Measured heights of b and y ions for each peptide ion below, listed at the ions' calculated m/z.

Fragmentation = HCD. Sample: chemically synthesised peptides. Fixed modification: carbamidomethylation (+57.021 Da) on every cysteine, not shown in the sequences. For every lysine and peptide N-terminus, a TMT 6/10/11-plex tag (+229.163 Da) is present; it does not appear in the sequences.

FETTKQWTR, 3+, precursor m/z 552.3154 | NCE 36
175.12 84 y1
276.17 7 y2
377.24 19 b1
462.25 9 y3
474.28 5 y5++
506.28 26 b2
524.81 9 y6++
533.32 60 b5++
575.33 33 y7++
590.30 12 y4
597.35 100 b6++
607.33 12 b3
639.85 30 y8++
690.39 35 b7++
708.38 7 b4
740.91 60 b8++
947.56 2 y5
1149.66 5 y7
1278.70 5 y8

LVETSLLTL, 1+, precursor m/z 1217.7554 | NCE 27
343.25 11 b1
442.32 19 b2
571.37 24 b3
672.41 22 b4
759.45 33 b5
872.53 66 b6
985.61 100 b7
1086.66 46 b8

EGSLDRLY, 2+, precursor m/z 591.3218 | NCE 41
182.08 28 y1
295.17 9 y2
340.19 2 y5++
359.21 23 b1
416.23 14 b2
444.24 45 b6++
451.27 81 y3
500.78 5 b7++
503.27 81 b3
566.29 7 y4
616.35 53 b4
679.38 4 y5
731.38 100 b5
766.41 4 y6
823.43 42 y7

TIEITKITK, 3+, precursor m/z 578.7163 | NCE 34
331.22 69 b1
376.28 41 y1
444.30 38 b2
474.34 31 y4++
477.32 72 y2
524.86 62 y5++
572.87 100 b6++
581.40 99 y6++
590.41 55 y3
629.41 48 b7++
645.92 68 y7++
679.94 18 b8++
686.43 20 b4
702.47 88 y8++
787.48 10 b5
947.67 4 y4
1048.71 4 y5

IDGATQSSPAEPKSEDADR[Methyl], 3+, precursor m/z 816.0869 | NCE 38
189.13 29 y1
343.25 7 b1
375.20 22 y3
458.28 17 b2
490.23 3 y4
515.30 3 b3
580.81 18 y8++
586.34 9 b4
619.27 1 y5
645.33 2 y9++
687.39 6 b5
706.30 2 y6
729.38 6 y11++
772.89 2 y12++
815.45 5 b6
816.41 100 y13++
902.48 4 b7
989.51 5 b8
994.99 1 y17++
1036.53 1 b16++
1052.50 1 y18++
1086.56 2 b9
1129.56 2 b18++
1157.60 1 b10
1160.61 5 y8
1286.64 3 b11
1289.65 1 y9
1457.74 2 y11

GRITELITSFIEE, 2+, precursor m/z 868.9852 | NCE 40
148.06 9 y1
277.10 8 y2
390.19 5 y3
443.29 9 b2
450.28 59 b6++
506.82 61 b7++
557.35 84 b8++
600.86 100 b9++
674.40 29 b10++
730.94 4 b11++
786.47 32 b5
899.55 30 b6
1012.64 13 b7
1113.68 11 b8
1200.71 26 b9
1347.78 13 b10

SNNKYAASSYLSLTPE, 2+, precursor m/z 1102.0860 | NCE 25
245.11 14 y2
346.16 5 y3
691.38 1 b9++
772.91 4 b10++
829.45 13 b11++
829.95 6 y13++
872.97 14 b12++
929.51 20 b13++
980.03 100 b14++

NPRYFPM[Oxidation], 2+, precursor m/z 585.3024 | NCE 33
166.05 8 y1
263.11 100 y2
344.21 57 b1
380.72 11 b4++
410.17 10 y3
454.25 46 b5++
502.78 34 b6++
597.37 9 b3
826.39 15 y6
907.50 16 b5

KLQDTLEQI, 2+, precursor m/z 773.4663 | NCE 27
260.16 8 y2
389.20 3 y3
472.30 26 b4++
522.83 7 b5++
579.37 20 b6++
587.43 3 b1
603.33 1 y5
643.89 59 b7++
700.51 2 b2
707.92 100 b8++
828.57 3 b3
943.60 4 b4
959.50 1 y8
1044.65 2 b5
1157.73 7 b6
1286.77 11 b7

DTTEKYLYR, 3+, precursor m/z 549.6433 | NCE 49
175.12 100 y1
338.18 10 y2
345.20 54 b1
446.24 14 b2
451.27 5 y3
486.30 1 y5++
517.30 18 b5++
547.29 11 b3
598.83 2 b6++
614.33 6 y4
676.34 14 b4